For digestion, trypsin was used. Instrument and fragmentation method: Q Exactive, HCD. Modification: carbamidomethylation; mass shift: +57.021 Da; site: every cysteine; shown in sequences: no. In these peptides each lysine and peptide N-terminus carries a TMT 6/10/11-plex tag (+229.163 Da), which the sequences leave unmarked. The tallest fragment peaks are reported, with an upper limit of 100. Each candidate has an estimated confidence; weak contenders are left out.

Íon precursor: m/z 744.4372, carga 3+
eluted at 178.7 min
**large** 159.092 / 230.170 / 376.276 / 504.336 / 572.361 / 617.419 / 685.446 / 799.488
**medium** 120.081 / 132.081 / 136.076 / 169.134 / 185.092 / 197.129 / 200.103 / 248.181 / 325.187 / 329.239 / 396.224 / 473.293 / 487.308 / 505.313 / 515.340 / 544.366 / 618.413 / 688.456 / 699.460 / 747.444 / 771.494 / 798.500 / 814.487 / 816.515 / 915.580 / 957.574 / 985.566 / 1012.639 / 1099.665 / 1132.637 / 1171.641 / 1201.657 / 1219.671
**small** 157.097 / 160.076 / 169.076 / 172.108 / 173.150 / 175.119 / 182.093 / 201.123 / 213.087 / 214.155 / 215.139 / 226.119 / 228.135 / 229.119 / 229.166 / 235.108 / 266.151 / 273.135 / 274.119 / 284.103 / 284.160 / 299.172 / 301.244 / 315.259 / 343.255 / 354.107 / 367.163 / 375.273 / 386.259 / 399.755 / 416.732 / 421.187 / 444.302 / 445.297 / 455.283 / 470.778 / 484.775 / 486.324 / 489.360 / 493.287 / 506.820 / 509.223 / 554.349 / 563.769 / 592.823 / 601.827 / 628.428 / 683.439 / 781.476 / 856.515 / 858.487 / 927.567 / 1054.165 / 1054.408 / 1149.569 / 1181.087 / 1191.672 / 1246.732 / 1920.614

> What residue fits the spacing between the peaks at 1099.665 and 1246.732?
Between the peaks lies a gap of 147.067, matching phenylalanine (F), for which the residue mass is 147.068.

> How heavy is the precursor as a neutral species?
First m/z − 1.00728, then × 3: 2230.290 Da.

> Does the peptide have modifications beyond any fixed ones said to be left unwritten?
No, nothing to report.

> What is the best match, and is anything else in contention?
1) VGSVLNWFSPVQALQK (99%)

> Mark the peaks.
120.08 imm F; 157.10 internal-SP-CO; 159.09 imm W; 169.13 internal-PV-CO; 172.11 internal-QA-CO; 185.09 internal-SP; 197.13 internal-PV; 200.10 internal-QA; 228.14 internal-LN; 230.17 cleaved tag; 235.11 internal-FS; 266.15 internal-SPV-H2O; 284.16 internal-SPV; 299.17 internal-VQA; 301.24 a1+; 325.19 internal-PVQ; 329.24 b1+; 376.28 y1+; 386.26 b2+; 396.22 internal-PVQA; 421.19 internal-WFS; 445.30 a3+; 455.28 b3-H2O+; 473.29 b3+; 486.32 y2-H2O+; 487.31 y2-NH3+; 504.34 y2+; 506.82 y7++; 544.37 a4+; 554.35 b4-H2O+; 572.36 b4+; 617.42 y3+; 685.45 b5+; 688.46 y4+; 771.49 a6+; 781.48 b6-H2O+; 799.49 b6+; 816.52 y5+; 915.58 y6+; 957.57 a7+; 985.57 b7+; 1012.64 y7+; 1099.67 y8+; 1132.64 b8+; 1191.67 a9+; 1201.66 b9-H2O+; 1219.67 b9+; 1246.73 y9+